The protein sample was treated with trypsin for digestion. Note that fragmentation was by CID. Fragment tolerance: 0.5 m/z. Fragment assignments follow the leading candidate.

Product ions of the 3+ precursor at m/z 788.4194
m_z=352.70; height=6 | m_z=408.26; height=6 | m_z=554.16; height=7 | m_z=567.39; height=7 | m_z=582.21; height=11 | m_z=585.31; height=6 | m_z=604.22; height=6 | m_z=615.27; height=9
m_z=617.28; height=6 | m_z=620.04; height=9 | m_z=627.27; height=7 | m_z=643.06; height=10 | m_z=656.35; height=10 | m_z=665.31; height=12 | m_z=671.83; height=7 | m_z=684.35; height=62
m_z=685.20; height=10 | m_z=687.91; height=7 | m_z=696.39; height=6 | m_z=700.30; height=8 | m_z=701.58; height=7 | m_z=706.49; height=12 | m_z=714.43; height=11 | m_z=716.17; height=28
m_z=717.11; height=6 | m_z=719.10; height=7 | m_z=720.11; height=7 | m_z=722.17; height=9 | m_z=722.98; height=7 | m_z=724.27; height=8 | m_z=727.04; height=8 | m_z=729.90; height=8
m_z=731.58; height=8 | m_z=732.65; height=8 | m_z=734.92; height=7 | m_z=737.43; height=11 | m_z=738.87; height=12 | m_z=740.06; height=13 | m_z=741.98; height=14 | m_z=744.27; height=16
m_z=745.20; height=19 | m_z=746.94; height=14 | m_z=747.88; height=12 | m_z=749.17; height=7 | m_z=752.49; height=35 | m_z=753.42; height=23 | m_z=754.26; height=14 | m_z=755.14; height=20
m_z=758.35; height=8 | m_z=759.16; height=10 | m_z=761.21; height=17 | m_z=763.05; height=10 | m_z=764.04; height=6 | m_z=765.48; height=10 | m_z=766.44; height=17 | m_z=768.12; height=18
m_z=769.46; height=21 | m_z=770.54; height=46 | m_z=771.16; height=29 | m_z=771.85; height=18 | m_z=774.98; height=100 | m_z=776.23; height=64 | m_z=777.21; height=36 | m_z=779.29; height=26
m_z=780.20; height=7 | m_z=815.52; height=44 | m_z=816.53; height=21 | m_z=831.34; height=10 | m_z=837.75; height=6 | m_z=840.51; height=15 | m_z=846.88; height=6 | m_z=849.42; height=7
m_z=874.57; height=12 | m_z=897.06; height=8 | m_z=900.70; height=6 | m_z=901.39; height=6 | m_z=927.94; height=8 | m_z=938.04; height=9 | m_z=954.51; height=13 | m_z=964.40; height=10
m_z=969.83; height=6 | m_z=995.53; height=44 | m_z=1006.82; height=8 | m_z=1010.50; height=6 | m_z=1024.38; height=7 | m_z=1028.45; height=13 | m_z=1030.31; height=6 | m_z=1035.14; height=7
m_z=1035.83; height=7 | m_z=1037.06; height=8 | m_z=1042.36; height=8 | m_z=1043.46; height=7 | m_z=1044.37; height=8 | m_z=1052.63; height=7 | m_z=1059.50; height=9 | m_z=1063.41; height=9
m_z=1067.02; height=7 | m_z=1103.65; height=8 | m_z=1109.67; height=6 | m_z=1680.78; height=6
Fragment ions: y6 (684.35), y7 +M (815.52), y7^2 (408.26), y9 +NV (1028.45), y12^2 +LLG (656.35), y13^2 +F (729.90), b9 (1052.63), b14^2 (774.98), b15^2 +M (840.51), y9-H2O (1010.50), b7-H2O (758.35), b15-H2O^2 (831.34), y6 M+1 (685.20), y7 M+1 (816.53)
Candidate sequences:
- YQTLNGVEFLLGNVMPPPVFK 90%
Molecular formula: C112H171N25O29S
Theoretical neutral mass: 2362.2395 Da
Mass error: -1.3 ppm
Matched intensity: 23%
Bonds covered: 5 of 20
Measured neutral mass: 2362.236 Da
Residues whose order the peaks leave open: Y1-E8, L10-G12, N13-V14, P16-K21